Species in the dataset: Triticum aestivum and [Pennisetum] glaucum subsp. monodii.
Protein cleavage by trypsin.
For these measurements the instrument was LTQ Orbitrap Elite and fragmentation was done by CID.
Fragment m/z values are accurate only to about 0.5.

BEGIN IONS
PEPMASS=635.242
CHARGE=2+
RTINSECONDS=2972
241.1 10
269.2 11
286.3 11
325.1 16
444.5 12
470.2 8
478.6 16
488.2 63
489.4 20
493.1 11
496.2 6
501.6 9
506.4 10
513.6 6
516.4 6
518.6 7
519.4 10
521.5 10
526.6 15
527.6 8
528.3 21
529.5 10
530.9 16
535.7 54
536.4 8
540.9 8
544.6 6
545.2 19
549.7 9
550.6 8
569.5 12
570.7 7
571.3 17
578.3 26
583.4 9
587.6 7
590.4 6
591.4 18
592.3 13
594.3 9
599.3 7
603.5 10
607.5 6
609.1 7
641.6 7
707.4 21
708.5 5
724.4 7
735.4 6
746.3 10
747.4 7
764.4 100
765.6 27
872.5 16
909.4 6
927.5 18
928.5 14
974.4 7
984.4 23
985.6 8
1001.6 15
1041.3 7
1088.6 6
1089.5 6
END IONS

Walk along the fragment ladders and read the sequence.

Charge 2+ and m/z 635.242 put the neutral mass of the precursor at 1268.469 Da.

y ladder as read from the C-terminus, with water plus a proton (19.018) as the base:
y2 269.2: +250.2 = perhaps C + F, or C + M(+15.99), or H + L/I, or S + Y (order unknown)
y? 707.4: +438.2 = an unassigned stretch
y? 764.4: +57.0 = G
y? 927.5: +163.1 = Y
y? 984.4: +56.9 = G
From: last y ion; to: whole peptide (MH+); difference: 285.1 = perhaps E + R, or V + W (order unknown)

From the N-terminus, the b series, with one proton (1.007) as its origin:
b? 286.3: +285.3 = perhaps E + R, or V + W (order unknown)
b? 506.4: +220.1 = perhaps G + Y (order unknown)
b? 735.4: +229.0 = perhaps D + N, or K/Q + T (order unknown)
b? 872.5: +137.1 = H
b? 1001.6: +129.1 = E
b? 1088.6: +87.0 = S
From the last b ion to the whole peptide (MH+ - H2O): 162.9 = Y

b 735.4 plus y 707.4 differs from the neutral mass plus two protons by 172.3 = perhaps A + T, or D + G (order unknown)

These singly charged ions give only part of the sequence: [285.3]GYG[172.3]HESY.

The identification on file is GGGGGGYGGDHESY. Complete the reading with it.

285.3 = GGGGG (calculated 285.107)
172.3 = GD (calculated 172.048)
Peptide mass: 1268.469 Da (calculated).

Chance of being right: 0.99
Annotated peaks: 764.4: y(7) | 488.2: b(7)-H2O | 765.6: y(7) isotope | 578.3: y(12)++ | 984.4: y(9) | 707.4: y(6) | 489.4: b(7)-H2O isotope | 927.5: y(8) | 325.1: b(6)-H2O | 872.5: b(11) | 1001.6: b(12) | 928.5: y(8) isotope | 269.2: y(2) | 286.3: b(5) | 493.1: y(9)++ | 506.4: b(7) | 521.5: y(10)++ | 909.4: y(8)-H2O | 735.4: b(10) | 1088.6: b(13) | 708.5: y(6) isotope